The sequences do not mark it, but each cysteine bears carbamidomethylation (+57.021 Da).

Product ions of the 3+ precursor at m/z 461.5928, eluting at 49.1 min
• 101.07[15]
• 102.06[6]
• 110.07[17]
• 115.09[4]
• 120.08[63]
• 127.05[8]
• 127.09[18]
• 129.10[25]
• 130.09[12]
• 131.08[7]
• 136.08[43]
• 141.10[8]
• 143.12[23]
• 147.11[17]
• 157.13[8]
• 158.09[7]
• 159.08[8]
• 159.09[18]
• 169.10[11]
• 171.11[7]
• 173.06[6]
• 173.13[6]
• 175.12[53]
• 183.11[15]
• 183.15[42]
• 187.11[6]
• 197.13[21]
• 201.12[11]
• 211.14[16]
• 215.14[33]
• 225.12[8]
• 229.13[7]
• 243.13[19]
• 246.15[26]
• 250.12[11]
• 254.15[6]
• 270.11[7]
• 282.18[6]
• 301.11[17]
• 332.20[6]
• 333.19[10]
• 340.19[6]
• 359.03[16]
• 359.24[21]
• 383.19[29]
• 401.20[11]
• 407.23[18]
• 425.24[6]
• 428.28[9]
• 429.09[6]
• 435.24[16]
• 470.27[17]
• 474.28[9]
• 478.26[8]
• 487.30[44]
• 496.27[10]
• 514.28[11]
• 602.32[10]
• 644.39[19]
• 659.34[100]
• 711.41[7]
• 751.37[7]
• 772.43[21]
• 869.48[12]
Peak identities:
y1: 175.12
y2: 246.15
y3: 359.24
y4: 487.30
y5: 602.32
y6: 659.34
y7: 772.43
y8: 869.48
y8^2: 435.24
b2: 243.13
b5: 514.28
y1-NH3: 158.09
y2-NH3: 229.13
y4-NH3: 470.27
b2-H2O: 225.12
b4-H2O: 425.24
b5-H2O: 496.27
a1: 102.06
a2: 215.14
int(API): 282.18
int(GDQ): 301.11
int(PIGD): 383.19
immonium Q: 101.07
Hits: {"ELISAPIGDQIAR": "secure, 99%"}
Calculated mass: 1381.7565 Da
Precursor mass error: +0.0 ppm
Intensity explained: 46%
Bond coverage: 9 of 12
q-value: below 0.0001
From protein: Small ribosomal subunit protein eS1 (PHATRDRAFT_17545, B7FPM3)
Residues: 187-199
Order not shown by the fragments: E1-L2, I3-A5

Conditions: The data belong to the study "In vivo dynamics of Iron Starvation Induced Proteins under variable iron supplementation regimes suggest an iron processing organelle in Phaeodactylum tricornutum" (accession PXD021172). Sample from Phaeodactylum tricornutum. Conditions of this sample: material: cells. Protease used: trypsin. Measurements were performed with Q Exactive Plus as the instrument.